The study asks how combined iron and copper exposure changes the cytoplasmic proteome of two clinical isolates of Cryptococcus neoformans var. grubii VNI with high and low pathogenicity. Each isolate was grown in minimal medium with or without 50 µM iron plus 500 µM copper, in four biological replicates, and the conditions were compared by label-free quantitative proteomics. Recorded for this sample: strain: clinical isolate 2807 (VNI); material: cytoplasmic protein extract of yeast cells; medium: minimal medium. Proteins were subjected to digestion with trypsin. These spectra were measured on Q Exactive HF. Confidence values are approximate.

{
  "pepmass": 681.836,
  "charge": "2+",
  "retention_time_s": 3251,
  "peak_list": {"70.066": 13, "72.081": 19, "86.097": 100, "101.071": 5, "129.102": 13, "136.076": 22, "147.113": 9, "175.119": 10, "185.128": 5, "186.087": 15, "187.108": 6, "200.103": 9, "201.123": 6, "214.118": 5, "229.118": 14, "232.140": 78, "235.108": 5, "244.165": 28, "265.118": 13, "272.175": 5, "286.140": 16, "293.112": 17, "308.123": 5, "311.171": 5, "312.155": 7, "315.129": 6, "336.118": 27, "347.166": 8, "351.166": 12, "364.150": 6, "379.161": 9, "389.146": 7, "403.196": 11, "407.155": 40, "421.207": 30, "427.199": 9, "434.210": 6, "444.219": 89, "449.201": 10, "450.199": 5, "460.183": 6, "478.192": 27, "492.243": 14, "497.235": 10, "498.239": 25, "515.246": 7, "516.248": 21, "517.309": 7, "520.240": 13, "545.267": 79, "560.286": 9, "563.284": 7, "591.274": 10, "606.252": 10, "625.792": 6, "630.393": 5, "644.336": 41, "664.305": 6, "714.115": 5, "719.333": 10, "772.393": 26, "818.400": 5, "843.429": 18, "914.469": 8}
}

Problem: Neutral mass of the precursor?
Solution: Taking the proton mass 1.00728 off the m/z and then multiplying by 2 gives 1361.657 Da.

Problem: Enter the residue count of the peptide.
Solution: Its length is 13 residues.

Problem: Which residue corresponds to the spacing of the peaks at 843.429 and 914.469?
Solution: The interval measures 71.040 and matches alanine (A), residue mass 71.037.

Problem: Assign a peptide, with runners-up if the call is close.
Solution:
1) IDGYAAQVTPDGR: very strong, 99%

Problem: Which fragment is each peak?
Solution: 70.066 imm. P, 72.081 imm. V, 86.097 imm. L/I, 101.071 imm. Q, 136.076 imm. Y, 175.119 y1, 200.103 int. AQ, 201.123 a2, 229.118 b2, 232.140 y2, 235.108 int. YA, 286.140 b3, 336.118 int. DGY, 347.166 y3, 407.155 int. DGYA, 421.207 a4, 444.219 y4, 449.201 b4, 492.243 a5, 520.240 b5, 545.267 y5, 563.284 a6, 591.274 b6, 644.336 y6, 719.333 b7, 772.393 y7, 818.400 b8, 843.429 y8, 914.469 y9

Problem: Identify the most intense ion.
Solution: m/z 86.097 corresponds to imm. L/I, i.e. the immonium ion of leucine or isoleucine.

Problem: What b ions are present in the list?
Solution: b2, b3, b4, b5, b6, b7 and b8.

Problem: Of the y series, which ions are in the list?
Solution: y1, y2, y3, y4, y5, y6, y7, y8 and y9.